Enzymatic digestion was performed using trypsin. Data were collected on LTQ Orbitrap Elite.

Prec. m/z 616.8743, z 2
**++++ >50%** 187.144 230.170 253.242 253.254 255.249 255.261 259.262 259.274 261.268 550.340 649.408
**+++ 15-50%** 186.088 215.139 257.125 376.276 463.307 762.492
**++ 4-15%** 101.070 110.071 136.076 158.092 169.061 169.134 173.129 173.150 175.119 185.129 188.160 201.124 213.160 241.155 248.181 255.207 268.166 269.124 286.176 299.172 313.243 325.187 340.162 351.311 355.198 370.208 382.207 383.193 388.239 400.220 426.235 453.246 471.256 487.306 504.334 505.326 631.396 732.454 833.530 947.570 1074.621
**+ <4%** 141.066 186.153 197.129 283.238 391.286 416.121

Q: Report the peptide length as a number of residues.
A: The peptide has 10 residues.

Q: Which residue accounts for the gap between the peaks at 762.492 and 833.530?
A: The gap equals 71.038 and corresponds to alanine (A), which has a residue mass of 71.037.

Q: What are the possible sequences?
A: TLANAIVSSK(+229.16)
Assignment confidence: 99%
Could also be: -

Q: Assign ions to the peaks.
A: a2 (187.144) | intact tag (230.170) | y4 (649.408) | y3 (550.340) | b2 (215.139) | y1 (376.276) | ANA internal (257.125) | y5 (762.492) | y2 (463.307) | b3 (286.176) | b5 (471.256) | y6 (833.530) | LAN internal (299.172) | b4-NH3 (383.193) | b4 (400.220) | b3-H2O (268.166) | LANA internal (370.208) | y7 (947.570) | y4-H2O (631.396) | b4-H2O (382.207) | b5-H2O (453.246) | b2-H2O (197.129)

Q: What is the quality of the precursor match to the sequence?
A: The m/z should be 616.8742 in theory, so the error is +0.1 ppm.

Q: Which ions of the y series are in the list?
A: y1, y2, y3, y4, y5, y6 and y7.

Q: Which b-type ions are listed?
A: b2, b3, b4 and b5.